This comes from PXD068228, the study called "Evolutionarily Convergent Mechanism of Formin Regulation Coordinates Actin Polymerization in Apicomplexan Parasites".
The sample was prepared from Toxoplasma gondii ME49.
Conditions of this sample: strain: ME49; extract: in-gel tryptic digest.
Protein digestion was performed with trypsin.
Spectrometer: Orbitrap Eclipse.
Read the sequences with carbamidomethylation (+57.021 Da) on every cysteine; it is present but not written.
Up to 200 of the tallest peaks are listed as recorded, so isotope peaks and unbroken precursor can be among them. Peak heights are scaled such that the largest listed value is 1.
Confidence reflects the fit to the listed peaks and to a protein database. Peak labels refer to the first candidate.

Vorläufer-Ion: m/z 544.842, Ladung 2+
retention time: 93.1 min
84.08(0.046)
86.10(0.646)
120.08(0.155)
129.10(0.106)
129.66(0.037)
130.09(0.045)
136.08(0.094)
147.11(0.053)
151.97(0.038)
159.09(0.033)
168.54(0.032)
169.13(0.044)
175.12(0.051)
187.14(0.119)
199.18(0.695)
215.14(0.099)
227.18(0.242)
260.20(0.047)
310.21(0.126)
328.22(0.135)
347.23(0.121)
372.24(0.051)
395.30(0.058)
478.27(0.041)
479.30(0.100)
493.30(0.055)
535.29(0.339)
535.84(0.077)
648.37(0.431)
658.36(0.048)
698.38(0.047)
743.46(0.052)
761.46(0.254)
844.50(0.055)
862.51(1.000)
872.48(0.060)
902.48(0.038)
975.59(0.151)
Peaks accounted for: 147.11 (y1) | 260.20 (y2) | 347.23 (y3) | 478.27 (y4) | 535.29 (y5) | 648.37 (y6) | 761.46 (y7) | 862.51 (y8) | 975.59 (y9) | 227.18 (b2) | 328.22 (b3) | 129.10 (y1-18) | 130.09 (y1-17) | 844.50 (y8-18) | 479.30 (y9-18^2) | 310.21 (b3-18) | 199.18 (a2) | 535.84 (parent-18^2) | 187.14 (internal-LT-28) | 215.14 (internal-LT) | 84.08 (imm K-17) | 86.10 (imm L/I)
Rank 1: LLTLLGMSLK [99%]
Mods: none
Chemical formula: C50H93N11O13S
Matched intensity: 85%
Taxon: Toxoplasma gondii
Precursor neutral mass: 1087.669 Da
Stretches of unproven order: none